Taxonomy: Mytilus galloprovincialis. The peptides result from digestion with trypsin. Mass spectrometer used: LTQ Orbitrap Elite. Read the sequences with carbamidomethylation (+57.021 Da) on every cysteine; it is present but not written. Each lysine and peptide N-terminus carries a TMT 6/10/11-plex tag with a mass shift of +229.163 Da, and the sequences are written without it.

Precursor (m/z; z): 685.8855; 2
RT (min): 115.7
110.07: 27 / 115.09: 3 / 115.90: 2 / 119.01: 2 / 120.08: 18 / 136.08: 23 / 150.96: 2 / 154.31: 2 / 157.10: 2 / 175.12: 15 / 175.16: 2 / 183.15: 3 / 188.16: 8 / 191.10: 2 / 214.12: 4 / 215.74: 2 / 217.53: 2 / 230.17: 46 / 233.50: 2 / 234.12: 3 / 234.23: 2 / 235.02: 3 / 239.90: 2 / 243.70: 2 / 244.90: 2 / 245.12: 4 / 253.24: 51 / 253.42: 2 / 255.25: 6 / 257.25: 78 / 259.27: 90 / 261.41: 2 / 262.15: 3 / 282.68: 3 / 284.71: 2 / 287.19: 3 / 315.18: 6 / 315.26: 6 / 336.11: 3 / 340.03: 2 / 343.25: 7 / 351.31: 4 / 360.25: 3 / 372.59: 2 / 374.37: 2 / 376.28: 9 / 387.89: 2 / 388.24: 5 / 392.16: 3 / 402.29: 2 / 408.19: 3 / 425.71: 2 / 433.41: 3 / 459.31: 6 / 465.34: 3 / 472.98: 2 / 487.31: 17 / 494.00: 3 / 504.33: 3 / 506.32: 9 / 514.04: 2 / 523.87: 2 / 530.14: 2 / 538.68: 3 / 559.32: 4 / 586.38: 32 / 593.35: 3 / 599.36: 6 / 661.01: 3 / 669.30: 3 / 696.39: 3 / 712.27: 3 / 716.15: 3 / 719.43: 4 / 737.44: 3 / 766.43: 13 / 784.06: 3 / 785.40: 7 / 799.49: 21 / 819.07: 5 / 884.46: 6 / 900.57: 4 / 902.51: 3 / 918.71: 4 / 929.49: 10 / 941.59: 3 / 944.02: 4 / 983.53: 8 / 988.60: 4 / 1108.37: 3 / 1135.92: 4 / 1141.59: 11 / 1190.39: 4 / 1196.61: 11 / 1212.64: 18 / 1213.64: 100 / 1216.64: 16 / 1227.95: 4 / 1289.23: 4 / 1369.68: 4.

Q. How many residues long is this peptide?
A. The peptide is 10 residues long.

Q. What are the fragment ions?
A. 120.08 imm. F | 136.08 imm. Y | 175.12 y1 | 230.17 cleaved tag | 245.12 y2-NH3 | 262.15 y2 | 287.19 b1 | 360.25 a2 | 388.24 b2 | 408.19 y3-NH3 | 459.31 a3 | 487.31 b3 | 586.38 b4 | 669.30 y5-NH3 | 785.40 y6 | 799.49 b6 | 884.46 y7 | 983.53 y8

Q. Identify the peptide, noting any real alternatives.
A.
  GTVVVNFYSR | high

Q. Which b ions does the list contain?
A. b1, b2, b3, b4 and b6.

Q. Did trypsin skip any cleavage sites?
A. Missed sites: 0.

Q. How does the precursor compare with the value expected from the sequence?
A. Theoretical m/z 685.8851; mass error +0.6 ppm.

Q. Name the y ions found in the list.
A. y1, y2, y6, y7 and y8.